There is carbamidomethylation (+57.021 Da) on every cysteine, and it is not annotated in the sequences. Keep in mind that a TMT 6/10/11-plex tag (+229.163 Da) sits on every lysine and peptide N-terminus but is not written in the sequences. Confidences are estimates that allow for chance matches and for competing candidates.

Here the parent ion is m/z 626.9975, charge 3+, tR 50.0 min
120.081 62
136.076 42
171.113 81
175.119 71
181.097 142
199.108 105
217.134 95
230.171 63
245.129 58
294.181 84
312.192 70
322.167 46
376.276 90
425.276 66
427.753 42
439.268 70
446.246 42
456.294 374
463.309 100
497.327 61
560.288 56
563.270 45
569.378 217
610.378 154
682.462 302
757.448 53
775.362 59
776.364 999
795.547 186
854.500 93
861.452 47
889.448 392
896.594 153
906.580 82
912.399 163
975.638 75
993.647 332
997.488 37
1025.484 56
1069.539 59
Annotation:
y1	376.28
y2	463.31
y3	610.38
y4	757.45
y5	854.50
y5++	427.75
b3	563.27
b6	912.40
b7	1025.48
a7	997.49
immonium F	120.08
immonium Y	136.08
tag ion	230.17
Peptide: SDMYEGLPFFSK (0.99)
Precursor mass error: +3.6 ppm
Share of listed intensity explained: 19%
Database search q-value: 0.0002
Protein match: Calcium-independent phospholipase A2-gamma (Pnpla8, D3ZRC4)
Measured neutral mass: 1877.971 Da
Order not fixed by the main ion series: S1-M3, Y4-G6

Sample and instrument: Sample: Rattus norvegicus. Conditions of this sample: material: adenohypophysis; multiplexed conditions: negative control and GnRH (gonadorelin) treated. The protease here was trypsin. Instrument: Q Exactive HF, HCD.